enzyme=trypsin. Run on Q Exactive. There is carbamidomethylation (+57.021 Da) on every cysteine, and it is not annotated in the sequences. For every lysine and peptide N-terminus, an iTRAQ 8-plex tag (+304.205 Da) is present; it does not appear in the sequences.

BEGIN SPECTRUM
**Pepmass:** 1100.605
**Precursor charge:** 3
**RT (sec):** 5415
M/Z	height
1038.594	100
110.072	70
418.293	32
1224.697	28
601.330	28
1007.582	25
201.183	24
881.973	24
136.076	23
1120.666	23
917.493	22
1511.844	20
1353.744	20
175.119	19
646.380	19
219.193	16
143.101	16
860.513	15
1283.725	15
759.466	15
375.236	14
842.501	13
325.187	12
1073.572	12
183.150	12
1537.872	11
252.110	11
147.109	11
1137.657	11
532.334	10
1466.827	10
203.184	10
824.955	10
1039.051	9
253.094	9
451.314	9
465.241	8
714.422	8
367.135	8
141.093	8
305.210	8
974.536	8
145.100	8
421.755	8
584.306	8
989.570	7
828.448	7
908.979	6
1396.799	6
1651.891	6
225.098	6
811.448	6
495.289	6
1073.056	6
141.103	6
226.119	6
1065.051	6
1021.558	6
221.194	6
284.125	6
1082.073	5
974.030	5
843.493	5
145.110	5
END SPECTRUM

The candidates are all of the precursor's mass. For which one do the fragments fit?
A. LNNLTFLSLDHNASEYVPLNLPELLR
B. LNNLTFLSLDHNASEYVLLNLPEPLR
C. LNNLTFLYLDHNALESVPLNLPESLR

Choice C, LNNLTFLYLDHNALESVPLNLPESLR.

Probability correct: 0.99
Assignments:
- 175.119: y1 +R
- 375.236: y3 +SL
- 601.330: y5 +PE
- 714.422: y6 +L
- 828.448: y7 +N
- 1038.594: y9 +PL
- 1137.657: y10 +V
- 1224.697: y11 +S
- 1353.744: y12 +E
- 1466.827: y13 +L
- 1537.872: y14 +A
- 1651.891: y15 +N
- 418.293: b1 +L
- 532.334: b2 +N
- 646.380: b3 +N
- 759.466: b4 +L
- 860.513: b5 +T
- 1007.582: b6 +F
- 1120.666: b7 +L
- 1283.725: b8 +Y
- 1396.799: b9 +L
- 1511.844: b10 +D
- 824.955: b11++ +H
- 881.973: b12++ +N
- 917.493: b13++ +A
- 974.030: b14++ +L
- 1082.073: b16++ +ES
- 584.306: y5-NH3
- 1021.558: y9-NH3
- 842.501: b5-H2O
- 843.493: b5-NH3
- 989.570: b6-H2O
- 908.979: b13-NH3++
- 1073.056: b16-H2O++
- 1073.572: b16-NH3++
- 225.098: DH-CO internal
- 252.110: HN internal
- 253.094: DH internal
- 325.187: PLN internal
- 367.135: DHN internal
- 110.072: Imm-H
- 136.076: Imm-Y
- 305.210: cleaved tag
- 974.536: b14++ M+1